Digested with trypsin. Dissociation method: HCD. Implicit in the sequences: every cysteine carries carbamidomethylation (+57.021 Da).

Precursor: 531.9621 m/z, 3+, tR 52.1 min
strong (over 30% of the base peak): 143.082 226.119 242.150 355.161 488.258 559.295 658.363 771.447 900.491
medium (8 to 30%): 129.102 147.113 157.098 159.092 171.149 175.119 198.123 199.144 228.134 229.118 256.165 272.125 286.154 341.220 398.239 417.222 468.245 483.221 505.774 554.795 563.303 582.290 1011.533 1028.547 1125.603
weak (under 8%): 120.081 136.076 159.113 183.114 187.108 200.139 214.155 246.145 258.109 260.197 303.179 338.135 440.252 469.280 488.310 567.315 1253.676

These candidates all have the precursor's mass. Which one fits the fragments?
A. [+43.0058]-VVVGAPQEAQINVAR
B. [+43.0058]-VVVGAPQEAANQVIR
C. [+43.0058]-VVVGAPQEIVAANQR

C fits best.

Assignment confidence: almost certain
Interpreted peaks: 129.102 (int(VG-CO)); 143.082 (b1); 157.098 (int(VG)); 171.149 (int(VV-CO)); 175.119 (y1); 198.123 (int(PQ-CO)); 199.144 (int(VV)); 214.155 (a2); 226.119 (int(PQ)); 228.134 (int(VGA)); 242.150 (b2); 256.165 (int(VVG)); 258.109 (int(QE)); 286.154 (y2-NH3); 303.179 (y2); 341.220 (b3); 355.161 (int(PQE)); 398.239 (b4); 417.222 (y3); 468.245 (int(PQEI)); 469.280 (b5); 488.258 (y4); 505.774 (y9-H2O 2+); 554.795 (y10-NH3 2+); 559.295 (y5); 563.303 (y10 2+); 567.315 (int(PQEIV)); 658.363 (y6); 771.447 (y7); 900.491 (y8); 1028.547 (y9); 1125.603 (y10)